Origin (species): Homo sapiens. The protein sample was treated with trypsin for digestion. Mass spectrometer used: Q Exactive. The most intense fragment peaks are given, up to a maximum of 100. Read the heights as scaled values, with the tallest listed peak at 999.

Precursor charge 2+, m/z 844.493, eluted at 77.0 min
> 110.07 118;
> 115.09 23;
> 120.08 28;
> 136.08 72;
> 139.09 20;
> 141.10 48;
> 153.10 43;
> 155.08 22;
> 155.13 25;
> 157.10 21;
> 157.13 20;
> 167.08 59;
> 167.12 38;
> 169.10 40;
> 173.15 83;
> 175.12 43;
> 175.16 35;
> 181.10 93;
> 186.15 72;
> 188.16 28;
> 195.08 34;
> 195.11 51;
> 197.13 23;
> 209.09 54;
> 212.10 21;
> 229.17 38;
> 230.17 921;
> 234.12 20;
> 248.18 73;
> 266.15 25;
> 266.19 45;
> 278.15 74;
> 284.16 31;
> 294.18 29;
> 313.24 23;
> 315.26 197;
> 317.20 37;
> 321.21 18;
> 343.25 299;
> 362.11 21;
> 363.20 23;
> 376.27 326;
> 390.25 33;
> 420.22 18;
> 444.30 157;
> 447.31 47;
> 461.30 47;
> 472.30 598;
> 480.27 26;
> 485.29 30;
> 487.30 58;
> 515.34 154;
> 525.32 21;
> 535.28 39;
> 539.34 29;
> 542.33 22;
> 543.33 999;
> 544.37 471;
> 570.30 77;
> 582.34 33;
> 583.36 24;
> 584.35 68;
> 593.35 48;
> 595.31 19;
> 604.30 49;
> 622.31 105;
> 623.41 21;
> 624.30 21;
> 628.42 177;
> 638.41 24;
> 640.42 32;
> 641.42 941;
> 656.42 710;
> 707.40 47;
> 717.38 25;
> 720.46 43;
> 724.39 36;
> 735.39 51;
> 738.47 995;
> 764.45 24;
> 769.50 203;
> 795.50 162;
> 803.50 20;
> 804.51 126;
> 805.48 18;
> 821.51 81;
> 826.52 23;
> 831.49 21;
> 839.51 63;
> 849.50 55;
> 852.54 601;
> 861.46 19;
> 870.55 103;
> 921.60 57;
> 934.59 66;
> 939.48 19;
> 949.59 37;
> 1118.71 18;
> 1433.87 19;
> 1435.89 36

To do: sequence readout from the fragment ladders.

The precursor m/z of 844.493 at charge 2+ translates to a neutral mass of 1686.971 Da.

Reading the y ions from the C-terminus, with water plus a proton (19.018) as the start:
y1 376.27: +357.25 = K(+229.16)
y2 447.31: +71.04 = A
y3 544.37: +97.06 = P
y4 641.42: +97.05 = P
y5 738.47: +97.05 = P
What is left from the last y ion to MH+: 949.51 = a stretch of undetermined residues

We read the b series from the N-terminus, starting from a proton (1.007):
b1 343.25: +342.24 = L/I with the terminal +229.16
b2 472.30: +129.05 = E
b3 543.33: +71.03 = A
b4 656.42: +113.09 = L/I
b5 769.50: +113.08 = L/I

Across the two ladders, b 769.50 to the complement of y 738.47: 181.02 = T(+79.97)

The peptide that matches is (tmt)-LEAIIT(ph)PPPAK(tmt), with a calculated mass of 1686.973 Da. Caveat: nothing in these steps tells L from I.

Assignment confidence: high, 99%
Assigned peaks: [(376.27, "y1 +K(tmt)"), (447.31, "y2 +A"), (544.37, "y3 +P"), (641.42, "y4 +P"), (738.47, "y5 +P"), (343.25, "b1 +(tmt)-L"), (472.30, "b2 +E"), (543.33, "b3 +A"), (656.42, "b4 +I"), (769.50, "b5 +I"), (623.41, "y4-H2O"), (821.51, "y6-H3PO4"), (934.59, "y7-H3PO4"), (1118.71, "y9-H3PO4"), (525.32, "b3-H2O"), (638.41, "b4-H2O"), (852.54, "b6-H3PO4"), (949.59, "b7-H3PO4"), (315.26, "a1"), (444.30, "a2"), (515.34, "a3"), (628.42, "a4"), (795.50, "precursor-H3PO4^2"), (141.10, "int. PA-CO"), (167.12, "int. PP-CO"), (169.10, "int. PA"), (195.11, "int. PP"), (266.15, "int. PPA"), (363.20, "int. PPPA"), (230.17, "tag ion")]